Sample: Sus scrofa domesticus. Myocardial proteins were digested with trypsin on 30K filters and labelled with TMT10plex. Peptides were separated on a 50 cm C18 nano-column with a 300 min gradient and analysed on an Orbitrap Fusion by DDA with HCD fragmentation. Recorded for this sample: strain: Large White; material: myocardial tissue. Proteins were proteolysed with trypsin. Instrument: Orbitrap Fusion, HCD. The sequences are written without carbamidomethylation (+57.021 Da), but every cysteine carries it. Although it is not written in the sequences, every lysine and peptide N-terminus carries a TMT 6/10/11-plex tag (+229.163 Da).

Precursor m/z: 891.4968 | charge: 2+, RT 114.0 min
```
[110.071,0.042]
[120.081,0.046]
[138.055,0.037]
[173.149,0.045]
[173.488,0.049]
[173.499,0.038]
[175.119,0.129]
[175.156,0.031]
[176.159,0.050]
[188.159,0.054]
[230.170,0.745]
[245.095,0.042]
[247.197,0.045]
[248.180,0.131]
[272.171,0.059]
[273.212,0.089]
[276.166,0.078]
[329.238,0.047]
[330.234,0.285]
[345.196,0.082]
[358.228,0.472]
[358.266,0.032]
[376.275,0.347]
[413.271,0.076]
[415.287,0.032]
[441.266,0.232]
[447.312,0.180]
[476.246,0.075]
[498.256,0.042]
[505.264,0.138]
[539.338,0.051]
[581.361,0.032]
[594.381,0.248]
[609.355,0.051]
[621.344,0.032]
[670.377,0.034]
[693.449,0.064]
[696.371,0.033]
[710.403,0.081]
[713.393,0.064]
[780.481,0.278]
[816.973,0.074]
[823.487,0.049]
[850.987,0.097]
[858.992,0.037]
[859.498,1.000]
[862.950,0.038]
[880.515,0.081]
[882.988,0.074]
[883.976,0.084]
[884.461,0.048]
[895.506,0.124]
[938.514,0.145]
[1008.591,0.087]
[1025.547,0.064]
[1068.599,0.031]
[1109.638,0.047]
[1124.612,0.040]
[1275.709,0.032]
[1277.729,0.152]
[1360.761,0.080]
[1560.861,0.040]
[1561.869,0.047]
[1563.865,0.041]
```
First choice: QM(+15.99)PATIDSVFAK (0.99)
Modified residues: oxidation on M2; Molecular formula: C74[13C]8H134N16[15N]2O23S; Precursor error: -0.5 ppm; Explained intensity: 71%; Backbone bonds with an ion: 10 of 11; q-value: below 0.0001; Neutral mass: 1780.979 Da
Peaks accounted for: y1 (376.275); y2 (447.312); y3 (594.381); y4 (693.449); y5 (780.481); y6 (895.506); y7 (1008.591); y8 (1109.638); y10 (1277.729); b1 (358.228); b2 (505.264); y1-18 (358.266); y11-64 (1360.761); b2-64 (441.266); b4-64 (609.355); b5-64 (710.403); b6-64 (823.487); b7-64 (938.514); b8-64 (1025.547); b9-64 (1124.612); a1 (330.234); prec-64^2+ (859.498); prec-17^2+ (882.988); PATID internal (498.256); imm F (120.081); tag ion (230.170)